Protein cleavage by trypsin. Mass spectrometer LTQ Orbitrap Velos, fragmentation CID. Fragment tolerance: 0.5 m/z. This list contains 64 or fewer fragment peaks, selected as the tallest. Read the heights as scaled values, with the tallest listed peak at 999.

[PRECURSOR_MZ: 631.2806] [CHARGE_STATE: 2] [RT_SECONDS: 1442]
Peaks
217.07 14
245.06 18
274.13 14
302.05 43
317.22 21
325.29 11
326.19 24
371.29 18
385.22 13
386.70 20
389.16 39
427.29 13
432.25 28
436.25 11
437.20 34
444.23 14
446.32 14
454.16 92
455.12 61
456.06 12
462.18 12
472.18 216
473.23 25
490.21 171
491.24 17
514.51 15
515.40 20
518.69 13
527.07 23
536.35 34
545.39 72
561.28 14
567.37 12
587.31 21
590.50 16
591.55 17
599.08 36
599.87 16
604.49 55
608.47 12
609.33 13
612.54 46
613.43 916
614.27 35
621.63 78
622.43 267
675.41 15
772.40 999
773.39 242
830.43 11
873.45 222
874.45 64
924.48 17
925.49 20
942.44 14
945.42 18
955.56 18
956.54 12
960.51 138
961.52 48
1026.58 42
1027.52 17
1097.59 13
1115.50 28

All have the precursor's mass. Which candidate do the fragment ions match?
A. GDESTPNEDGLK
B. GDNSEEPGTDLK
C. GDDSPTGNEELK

A, i.e. GDESTPNEDGLK. The matched b and y ions number 17 for A, 3 for B and 7 for C.

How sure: 99%
Annotation: 772.40 is y7 | 622.43 is p-18(2+) | 773.39 is y7 iso1 | 873.45 is y8 | 472.18 is b5-18 | 490.21 is b5 | 960.51 is y9 | 545.39 is y10(2+) | 874.45 is y8 iso1 | 961.52 is y9 iso1 | 302.05 is b3 | 389.16 is b4 | 536.35 is y10-18(2+) | 437.20 is y8(2+) | 432.25 is y4 | 1115.50 is b11 | 473.23 is b5-18 iso1 | 317.22 is y3 | 587.31 is b6 | 386.70 is y7(2+) | 491.24 is b5 iso1